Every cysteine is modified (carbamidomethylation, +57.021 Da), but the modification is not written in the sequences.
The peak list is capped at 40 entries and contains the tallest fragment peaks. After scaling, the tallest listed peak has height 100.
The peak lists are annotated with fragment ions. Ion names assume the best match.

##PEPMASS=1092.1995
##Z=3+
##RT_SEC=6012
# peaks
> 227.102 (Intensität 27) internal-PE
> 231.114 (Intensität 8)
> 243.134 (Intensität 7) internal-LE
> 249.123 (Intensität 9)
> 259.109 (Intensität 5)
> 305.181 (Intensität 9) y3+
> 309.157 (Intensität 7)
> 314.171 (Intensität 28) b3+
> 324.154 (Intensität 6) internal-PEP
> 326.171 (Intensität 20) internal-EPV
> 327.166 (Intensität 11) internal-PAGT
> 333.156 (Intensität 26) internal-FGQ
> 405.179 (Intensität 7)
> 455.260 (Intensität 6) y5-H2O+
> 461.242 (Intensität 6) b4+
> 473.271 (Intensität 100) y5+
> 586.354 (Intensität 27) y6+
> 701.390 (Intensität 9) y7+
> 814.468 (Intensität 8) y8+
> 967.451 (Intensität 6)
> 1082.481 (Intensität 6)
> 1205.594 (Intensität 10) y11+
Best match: ALEFGQPEPVETYSSSPHLFEDLDIPAGTK
Conf.: probable
Molecular formula: C148H220N34O50; Theoretical neutral mass: 3273.5718 Da; Error: +1.5 ppm; Explained intensity: 86%; Cleavages seen: 8 of 29; Measured neutral mass: 3273.577 Da; Order not shown by the fragments: A1-E3, G5-L19, F20-D22, P26-A27, G28-K30

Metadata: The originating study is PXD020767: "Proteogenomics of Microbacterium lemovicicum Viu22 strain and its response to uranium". The sample was prepared from Microbacterium sp. LEw-1055. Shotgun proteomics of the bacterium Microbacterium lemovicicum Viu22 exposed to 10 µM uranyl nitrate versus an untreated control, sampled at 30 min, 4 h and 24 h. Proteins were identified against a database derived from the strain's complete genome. Digestion protease: trypsin. Data acquired on Q Exactive HF.